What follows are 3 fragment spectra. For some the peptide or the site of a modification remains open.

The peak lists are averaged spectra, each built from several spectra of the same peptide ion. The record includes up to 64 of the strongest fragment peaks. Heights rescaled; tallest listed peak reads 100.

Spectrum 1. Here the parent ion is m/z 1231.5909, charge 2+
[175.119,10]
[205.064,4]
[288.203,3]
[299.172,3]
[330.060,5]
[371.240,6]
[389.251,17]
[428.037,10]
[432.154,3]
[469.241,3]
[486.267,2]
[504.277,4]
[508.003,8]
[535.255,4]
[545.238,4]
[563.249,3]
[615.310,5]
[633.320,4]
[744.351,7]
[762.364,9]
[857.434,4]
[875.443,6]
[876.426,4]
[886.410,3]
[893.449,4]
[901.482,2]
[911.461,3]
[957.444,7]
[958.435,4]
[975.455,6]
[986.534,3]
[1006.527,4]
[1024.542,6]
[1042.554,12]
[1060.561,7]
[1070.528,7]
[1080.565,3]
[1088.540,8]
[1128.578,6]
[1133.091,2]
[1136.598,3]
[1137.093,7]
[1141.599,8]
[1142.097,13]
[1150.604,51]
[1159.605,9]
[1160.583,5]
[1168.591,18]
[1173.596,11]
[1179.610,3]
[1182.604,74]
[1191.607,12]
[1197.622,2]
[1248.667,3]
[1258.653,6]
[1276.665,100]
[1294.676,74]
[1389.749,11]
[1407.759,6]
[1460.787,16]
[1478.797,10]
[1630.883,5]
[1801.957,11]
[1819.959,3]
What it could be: {"M[Oxidation]GS[Phospho]TGIGNGIAIPHGKLEEDTLR": "50%", "M[Oxidation]GST[Phospho]GIGNGIAIPHGKLEEDTLR": "45%"}
Explained peaks (best match): 175.119 is y1; 205.064 is b2; 288.203 is y2; 371.240 is y3-18; 389.251 is y3; 432.154 is b5-98; 486.267 is y4-18; 504.277 is y4; 545.238 is b6-98; 615.310 is y5-18; 633.320 is y5; 744.351 is y6-18; 762.364 is y6; 857.434 is y7-18; 875.443 is y7; 886.410 is b10-98; 901.482 is y17-18(2+); 957.444 is b11-98; 958.435 is b11-98 isotope; 1042.554 is y9-18; 1060.561 is y9; 1070.528 is b12-98; 1080.565 is y21-98(2+); 1179.610 is y10-18; 1182.604 is precursor-98(2+); 1197.622 is y10; 1276.665 is y11-18; 1294.676 is y11; 1389.749 is y12-18; 1407.759 is y12; 1460.787 is y13-18; 1478.797 is y13; 1630.883 is y15-18; 1801.957 is y17-18; 1819.959 is y17

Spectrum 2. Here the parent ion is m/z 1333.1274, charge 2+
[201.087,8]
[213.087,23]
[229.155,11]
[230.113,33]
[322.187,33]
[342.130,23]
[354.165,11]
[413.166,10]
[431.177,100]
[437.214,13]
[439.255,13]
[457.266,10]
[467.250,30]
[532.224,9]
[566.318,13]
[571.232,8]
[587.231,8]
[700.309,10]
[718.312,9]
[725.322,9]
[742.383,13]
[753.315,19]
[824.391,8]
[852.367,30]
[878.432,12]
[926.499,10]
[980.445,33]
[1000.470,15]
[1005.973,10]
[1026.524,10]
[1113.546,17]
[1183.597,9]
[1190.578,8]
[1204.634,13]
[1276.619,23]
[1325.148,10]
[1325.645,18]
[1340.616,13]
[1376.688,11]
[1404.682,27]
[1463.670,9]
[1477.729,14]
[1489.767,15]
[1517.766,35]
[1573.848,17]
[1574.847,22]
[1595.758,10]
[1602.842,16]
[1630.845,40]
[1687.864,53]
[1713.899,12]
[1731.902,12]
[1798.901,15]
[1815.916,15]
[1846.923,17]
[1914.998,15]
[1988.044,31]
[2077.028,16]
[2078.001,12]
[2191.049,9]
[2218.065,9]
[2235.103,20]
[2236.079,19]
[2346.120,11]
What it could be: {"LRAAQSDEELYQIITDTEGTPDEA": "99%"}
Explained peaks: 201.087 is y2-18; 342.130 is int PDE; 413.166 is y4-18; 431.177 is y4; 532.224 is y5; 571.232 is y6-18; 742.383 is b7; 1000.470 is b9; 1113.546 is b10; 1276.619 is b11; 1376.688 is a12; 1404.682 is b12; 1489.767 is a13; 1517.766 is b13; 1602.842 is a14; 1630.845 is b14; 1713.899 is b15-18; 1731.902 is b15; 1846.923 is b16; 2077.028 is b18; 2078.001 is b18 isotope; 2218.065 is b20-17; 2235.103 is b20; 2236.079 is b20 isotope

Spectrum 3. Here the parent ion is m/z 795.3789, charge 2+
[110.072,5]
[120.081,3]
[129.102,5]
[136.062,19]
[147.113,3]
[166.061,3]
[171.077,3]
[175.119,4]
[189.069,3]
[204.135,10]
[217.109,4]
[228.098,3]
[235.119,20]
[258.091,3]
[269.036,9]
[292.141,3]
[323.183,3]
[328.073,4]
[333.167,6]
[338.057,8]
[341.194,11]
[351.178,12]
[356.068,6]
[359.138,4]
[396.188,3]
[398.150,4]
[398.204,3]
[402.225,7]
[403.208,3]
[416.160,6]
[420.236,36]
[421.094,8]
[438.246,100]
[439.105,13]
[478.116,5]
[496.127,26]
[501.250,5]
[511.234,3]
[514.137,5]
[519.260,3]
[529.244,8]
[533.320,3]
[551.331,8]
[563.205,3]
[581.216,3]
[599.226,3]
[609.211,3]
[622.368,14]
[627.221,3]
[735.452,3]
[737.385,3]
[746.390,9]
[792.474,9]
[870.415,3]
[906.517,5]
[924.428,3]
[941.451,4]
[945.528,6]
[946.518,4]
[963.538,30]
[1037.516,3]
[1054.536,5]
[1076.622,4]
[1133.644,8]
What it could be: {"MGS[Phospho]TGIGNGIAIPHGK": "98%"}
Explained peaks: 110.072 is imm H; 129.102 is y1-18; 147.113 is y1; 189.069 is b2; 204.135 is y2; 235.119 is int PH; 258.091 is b3-98; 292.141 is int PHG; 323.183 is y3-18; 328.073 is a3; 338.057 is b3-18; 341.194 is y3; 356.068 is b3; 359.138 is b4-98; 416.160 is b5-98; 420.236 is y4-18; 438.246 is y4; 439.105 is b4-18; 496.127 is b5-18; 514.137 is b5; 529.244 is b6-98; 551.331 is y5; 599.226 is a6; 609.211 is b6-18; 622.368 is y6; 627.221 is b6; 735.452 is y7; 746.390 is precursor-98(2+); 792.474 is y8; 870.415 is b10-98; 906.517 is y9; 941.451 is b11-98; 946.518 is y10-17; 963.538 is y10; 1054.536 is b12-98; 1076.622 is y11; 1133.644 is y12

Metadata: The sample derives from Escherichia coli. Spectra were acquired by HCD fragmentation.